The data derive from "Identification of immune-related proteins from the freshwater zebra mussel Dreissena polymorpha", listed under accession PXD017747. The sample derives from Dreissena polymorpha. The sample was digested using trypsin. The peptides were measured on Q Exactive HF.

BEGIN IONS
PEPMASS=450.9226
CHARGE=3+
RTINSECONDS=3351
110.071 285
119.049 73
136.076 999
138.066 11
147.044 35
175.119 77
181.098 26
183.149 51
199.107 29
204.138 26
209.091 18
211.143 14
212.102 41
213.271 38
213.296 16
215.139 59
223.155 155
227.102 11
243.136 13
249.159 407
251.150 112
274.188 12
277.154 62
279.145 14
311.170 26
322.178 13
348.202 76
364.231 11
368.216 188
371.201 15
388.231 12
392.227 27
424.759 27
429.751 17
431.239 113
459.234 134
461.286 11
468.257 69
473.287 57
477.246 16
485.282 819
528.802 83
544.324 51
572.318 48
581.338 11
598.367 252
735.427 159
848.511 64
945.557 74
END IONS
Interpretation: YIEPLHIPNVR
How sure: 99%
Modified residues: none; Elemental formula: C63H99N17O16; Mass error: +0.3 ppm; Share of listed intensity explained: 87%; Backbone bonds with an ion: 9 of 10; Species: Dreissena polymorpha; Observed mass: 1349.746 Da; Order not shown by the fragments: Y1-I2
What each peak is: y1 +R (175.119), y2 +V (274.188), y3 +N (388.231), y4 +P (485.282), y5 +I (598.367), y6 +H (735.427), y6++ (368.216), y7 +L (848.511), y7++ (424.759), y8 +P (945.557), y8++ (473.287), b2 +YI (277.154), y3-NH3 (371.201), y4-NH3 (468.257), y5-NH3 (581.338), y9-H2O++ (528.802), a2 (249.159), PL-CO internal (183.149), EP-CO internal (199.107), EP-H2O internal (209.091), PL internal (211.143), PN internal (212.102), IE-CO internal (215.139), LH-CO internal (223.155), EP internal (227.102), IE internal (243.136), LH internal (251.150), PNV internal (311.170), PLH internal (348.202), PLHI internal (461.286), EPLH internal (477.246), immonium H (110.071), immonium Y (136.076)